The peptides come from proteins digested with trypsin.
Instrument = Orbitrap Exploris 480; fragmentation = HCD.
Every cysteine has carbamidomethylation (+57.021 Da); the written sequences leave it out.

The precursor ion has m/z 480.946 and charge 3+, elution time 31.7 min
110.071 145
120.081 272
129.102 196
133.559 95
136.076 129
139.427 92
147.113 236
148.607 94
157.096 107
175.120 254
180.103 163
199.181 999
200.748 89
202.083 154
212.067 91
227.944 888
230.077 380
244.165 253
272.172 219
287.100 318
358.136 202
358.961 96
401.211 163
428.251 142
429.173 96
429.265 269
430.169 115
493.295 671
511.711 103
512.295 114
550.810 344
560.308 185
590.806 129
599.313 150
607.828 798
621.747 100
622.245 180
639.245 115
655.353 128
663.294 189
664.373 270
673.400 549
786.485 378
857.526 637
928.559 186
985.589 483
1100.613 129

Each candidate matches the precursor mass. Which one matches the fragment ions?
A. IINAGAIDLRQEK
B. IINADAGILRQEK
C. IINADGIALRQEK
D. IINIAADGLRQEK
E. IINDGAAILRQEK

IINDGAAILRQEK (E). Totals of matched b and y ions: 7 for A, 9 for B, 9 for C, 7 for D and 13 for E.

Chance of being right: 99%
Identified fragments: 129.102 is y1-H2O, 147.113 is y1, 199.181 is a2, 202.083 is internal ND-CO, 230.077 is internal ND, 287.100 is internal NDG, 358.136 is internal NDGA, 429.265 is y7^2+, 493.295 is y9^2+, 550.810 is y10^2+, 599.313 is y11-NH3^2+, 607.828 is y11^2+, 655.353 is b7, 664.373 is y12^2+, 673.400 is y5, 786.485 is y6, 857.526 is y7, 928.559 is y8, 985.589 is y9, 1100.613 is y10